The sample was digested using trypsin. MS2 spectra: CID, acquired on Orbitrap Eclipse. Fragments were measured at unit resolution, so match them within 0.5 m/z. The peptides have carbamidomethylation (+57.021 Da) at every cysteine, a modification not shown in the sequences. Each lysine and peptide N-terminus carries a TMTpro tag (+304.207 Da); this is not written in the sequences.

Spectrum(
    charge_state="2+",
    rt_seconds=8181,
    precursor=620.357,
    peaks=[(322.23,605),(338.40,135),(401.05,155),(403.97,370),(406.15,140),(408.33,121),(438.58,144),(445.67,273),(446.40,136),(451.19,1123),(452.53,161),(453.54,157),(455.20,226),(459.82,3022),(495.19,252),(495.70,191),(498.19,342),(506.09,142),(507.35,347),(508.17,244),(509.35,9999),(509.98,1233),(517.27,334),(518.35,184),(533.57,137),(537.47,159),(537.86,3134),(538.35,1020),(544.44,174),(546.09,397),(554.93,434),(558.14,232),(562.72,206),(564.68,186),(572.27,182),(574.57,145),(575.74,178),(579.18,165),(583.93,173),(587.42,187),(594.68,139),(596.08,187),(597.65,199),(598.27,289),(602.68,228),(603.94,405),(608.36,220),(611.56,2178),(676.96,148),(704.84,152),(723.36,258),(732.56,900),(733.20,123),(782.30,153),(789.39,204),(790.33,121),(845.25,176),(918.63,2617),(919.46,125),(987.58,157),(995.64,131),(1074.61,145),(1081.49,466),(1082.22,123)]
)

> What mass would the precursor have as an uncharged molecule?
Mass (neutral) 1238.699 Da, computed as (m/z − 1.00728) × 2.

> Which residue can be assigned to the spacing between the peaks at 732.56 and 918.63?
They sit 186.07 apart, and that matches tryptophan (W) (residue mass 186.08).

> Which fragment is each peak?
{"918.63": "b6+", "611.56": "parent-H2O++", "732.56": "b5+", "322.23": "y3+", "517.27": "b2+", "723.36": "y7+", "919.46": "b6+ isotope"}

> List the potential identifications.
1. VLSGAWVGF (confidence 99%)

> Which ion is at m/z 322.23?
m/z 322.23 represents y3+, namely the last 3 residues (VGF), charge 1+.

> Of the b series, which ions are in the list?
b2, b5 and b6.